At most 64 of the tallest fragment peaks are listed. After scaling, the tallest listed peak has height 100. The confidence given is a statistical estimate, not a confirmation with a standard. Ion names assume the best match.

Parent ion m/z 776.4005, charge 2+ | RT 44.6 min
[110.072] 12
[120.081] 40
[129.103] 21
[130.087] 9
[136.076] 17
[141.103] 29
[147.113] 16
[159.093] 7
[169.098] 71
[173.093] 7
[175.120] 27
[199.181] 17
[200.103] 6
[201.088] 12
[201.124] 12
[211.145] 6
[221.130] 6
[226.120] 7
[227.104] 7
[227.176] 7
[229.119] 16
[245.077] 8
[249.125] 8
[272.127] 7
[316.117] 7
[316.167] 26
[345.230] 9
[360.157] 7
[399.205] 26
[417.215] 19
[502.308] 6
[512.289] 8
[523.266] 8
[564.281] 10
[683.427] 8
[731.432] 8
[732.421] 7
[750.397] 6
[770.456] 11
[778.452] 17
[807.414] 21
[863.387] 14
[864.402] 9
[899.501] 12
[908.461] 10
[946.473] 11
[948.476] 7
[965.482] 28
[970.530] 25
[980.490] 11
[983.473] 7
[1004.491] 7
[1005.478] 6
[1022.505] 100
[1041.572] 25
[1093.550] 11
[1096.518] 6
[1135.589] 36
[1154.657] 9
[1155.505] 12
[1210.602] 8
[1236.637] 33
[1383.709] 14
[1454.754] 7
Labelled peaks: 175.12 y1, 523.27 y4, 750.40 y7, 807.41 y8, 908.46 y9, 965.48 y10, 1022.51 y11, 1135.59 y12, 1236.64 y13, 1383.71 y14, 1454.75 y15, 169.10 b2, 316.17 b3, 417.22 b4, 1004.49 y11-H2O, 1005.48 y11-NH3, 399.21 b4-H2O, 512.29 b5-H2O, 141.10 a2, 221.13 int(FT-CO), 249.13 int(FT), 120.08 imm(F), 136.08 imm(Y)
Best candidate: PAFTLGGTGGGIAYNR, 0.99
Elemental formula: C69H106N20O21
Calculated mass: 1550.7841 Da
Mass error: +1.5 ppm
Explained intensity: 56%
Backbone bonds with an ion: 11 of 15
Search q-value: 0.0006
Precursor neutral mass: 1550.786 Da
Residues whose order the peaks leave open: G10-I12, A13-N15

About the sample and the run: Digestion enzyme: trypsin. Precursors were fragmented using HCD.